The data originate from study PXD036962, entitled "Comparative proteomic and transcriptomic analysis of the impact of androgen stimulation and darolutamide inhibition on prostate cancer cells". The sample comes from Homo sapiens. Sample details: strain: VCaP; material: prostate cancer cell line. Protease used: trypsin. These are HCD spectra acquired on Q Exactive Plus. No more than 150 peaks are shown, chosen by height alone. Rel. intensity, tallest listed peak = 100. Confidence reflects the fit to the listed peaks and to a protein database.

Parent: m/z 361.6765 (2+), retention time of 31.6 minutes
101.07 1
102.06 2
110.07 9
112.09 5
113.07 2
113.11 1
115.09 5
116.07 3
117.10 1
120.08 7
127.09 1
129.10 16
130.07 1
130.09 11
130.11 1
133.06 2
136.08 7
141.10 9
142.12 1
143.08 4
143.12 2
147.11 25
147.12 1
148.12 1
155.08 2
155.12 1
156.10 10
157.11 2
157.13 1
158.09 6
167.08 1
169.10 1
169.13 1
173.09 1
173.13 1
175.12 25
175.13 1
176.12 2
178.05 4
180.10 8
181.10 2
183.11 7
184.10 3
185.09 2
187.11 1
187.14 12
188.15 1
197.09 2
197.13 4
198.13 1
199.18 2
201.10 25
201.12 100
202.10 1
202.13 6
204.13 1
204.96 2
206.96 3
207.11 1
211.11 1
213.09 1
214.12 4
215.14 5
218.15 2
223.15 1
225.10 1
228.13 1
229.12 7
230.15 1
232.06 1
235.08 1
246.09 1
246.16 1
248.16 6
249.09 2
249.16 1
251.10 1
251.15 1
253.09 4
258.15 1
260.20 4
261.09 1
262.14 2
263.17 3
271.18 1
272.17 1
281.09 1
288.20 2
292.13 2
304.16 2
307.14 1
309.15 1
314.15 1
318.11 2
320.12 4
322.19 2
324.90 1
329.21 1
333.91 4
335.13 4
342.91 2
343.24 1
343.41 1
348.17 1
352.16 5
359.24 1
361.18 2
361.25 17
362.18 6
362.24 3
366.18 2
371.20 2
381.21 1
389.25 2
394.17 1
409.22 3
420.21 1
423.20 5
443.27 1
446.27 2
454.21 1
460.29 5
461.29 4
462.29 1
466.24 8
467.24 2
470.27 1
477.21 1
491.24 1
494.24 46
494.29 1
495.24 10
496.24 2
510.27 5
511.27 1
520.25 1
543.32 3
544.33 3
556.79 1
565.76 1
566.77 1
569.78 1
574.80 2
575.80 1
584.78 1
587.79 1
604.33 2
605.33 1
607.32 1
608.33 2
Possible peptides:
1. SLGASC(cam)K (about even, 50%)
2. something unlisted (about even, 50%)
Peak labels: y1-H2O (129.10) | y1-NH3 (130.09) | y1-H2O 13C (130.11) | y1 (147.11) | y1 13C (148.12) | a2 (173.13) | b2-H2O (183.11) | b2 (201.12) | b2 13C (202.13) | a3 (230.15) | b3 (258.15) | y2 (307.14) | y6-H2O++ (309.15) | y3 (394.17)